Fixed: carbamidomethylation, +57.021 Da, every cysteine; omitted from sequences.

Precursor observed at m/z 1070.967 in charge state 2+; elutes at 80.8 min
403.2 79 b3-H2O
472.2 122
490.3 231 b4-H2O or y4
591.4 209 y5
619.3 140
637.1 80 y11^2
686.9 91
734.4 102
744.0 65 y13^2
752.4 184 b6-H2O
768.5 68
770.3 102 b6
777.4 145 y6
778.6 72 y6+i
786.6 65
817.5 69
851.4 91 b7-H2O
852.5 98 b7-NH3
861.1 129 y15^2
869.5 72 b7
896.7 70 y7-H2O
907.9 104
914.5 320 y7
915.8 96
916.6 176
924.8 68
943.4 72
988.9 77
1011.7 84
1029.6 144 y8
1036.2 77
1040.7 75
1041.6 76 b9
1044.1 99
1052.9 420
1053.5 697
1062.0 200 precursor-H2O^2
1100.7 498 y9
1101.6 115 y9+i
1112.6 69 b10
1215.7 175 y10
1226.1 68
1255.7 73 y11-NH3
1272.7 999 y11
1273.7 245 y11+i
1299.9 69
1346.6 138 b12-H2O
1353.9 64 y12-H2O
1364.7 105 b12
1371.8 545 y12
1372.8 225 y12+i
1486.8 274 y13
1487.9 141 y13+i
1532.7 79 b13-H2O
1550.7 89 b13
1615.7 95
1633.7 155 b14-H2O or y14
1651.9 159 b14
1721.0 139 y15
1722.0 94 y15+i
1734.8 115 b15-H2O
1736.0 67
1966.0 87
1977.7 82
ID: EYQSFDVGDADHWTTQNK
Confidence in the match: 99%
Modified residues: none
Molecular formula: C93H129N25O34
Monoisotopic mass: 2139.9134 Da
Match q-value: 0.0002
Measured neutral mass: 2139.919 Da
Residues whose order the peaks leave open: E1-Q3, S4-F5, T15-K18

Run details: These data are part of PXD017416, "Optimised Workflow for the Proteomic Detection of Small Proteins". The sample originates from Bacillus subtilis subsp. subtilis str. 168. Sample details: strain: 168 trp+; material: cells; extract: trypsin digest; method: LTQ Orbitrap Elite, CID. Protease: trypsin. Note that fragmentation was by CID. Expect fragment mass errors of up to 0.5 m/z.